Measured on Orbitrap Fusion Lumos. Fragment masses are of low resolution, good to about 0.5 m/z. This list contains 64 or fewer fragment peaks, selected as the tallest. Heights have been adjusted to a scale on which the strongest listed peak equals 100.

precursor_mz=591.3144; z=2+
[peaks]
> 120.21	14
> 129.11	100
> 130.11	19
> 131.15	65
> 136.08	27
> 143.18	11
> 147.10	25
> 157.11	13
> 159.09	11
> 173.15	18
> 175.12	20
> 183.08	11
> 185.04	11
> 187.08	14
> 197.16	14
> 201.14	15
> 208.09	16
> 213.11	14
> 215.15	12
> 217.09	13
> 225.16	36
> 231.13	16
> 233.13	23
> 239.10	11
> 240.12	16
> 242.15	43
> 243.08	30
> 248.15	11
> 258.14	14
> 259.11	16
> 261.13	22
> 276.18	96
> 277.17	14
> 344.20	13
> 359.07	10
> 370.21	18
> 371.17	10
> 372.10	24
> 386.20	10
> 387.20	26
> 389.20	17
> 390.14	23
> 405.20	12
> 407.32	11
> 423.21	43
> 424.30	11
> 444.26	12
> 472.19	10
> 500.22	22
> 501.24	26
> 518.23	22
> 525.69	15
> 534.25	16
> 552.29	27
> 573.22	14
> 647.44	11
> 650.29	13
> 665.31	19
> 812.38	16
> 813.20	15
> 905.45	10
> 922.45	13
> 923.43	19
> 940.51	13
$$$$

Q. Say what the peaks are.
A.
* 147.10 = y1
* 276.18 = y2
* 389.20 = y3
* 518.23 = y4
* 940.51 = y7
* 242.15 = b2
* 423.21 = b3
* 129.11 = y1-H2O
* 258.14 = y2-H2O
* 259.11 = y2-NH3
* 500.22 = y4-H2O
* 501.24 = y4-NH3
* 922.45 = y7-H2O
* 923.43 = y7-NH3
* 225.16 = b2-NH3
* 405.20 = b3-H2O
* 534.25 = b4-NH3
* 424.30 = b3 isotope

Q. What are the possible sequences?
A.
* LKT(ph)QLELEK (confidence 0.95)

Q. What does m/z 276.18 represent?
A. The peak at m/z 276.18 is the ion y2, which here means the last 2 residues (EK), charge 1+.

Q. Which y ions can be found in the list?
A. y1, y2, y3, y4 and y7.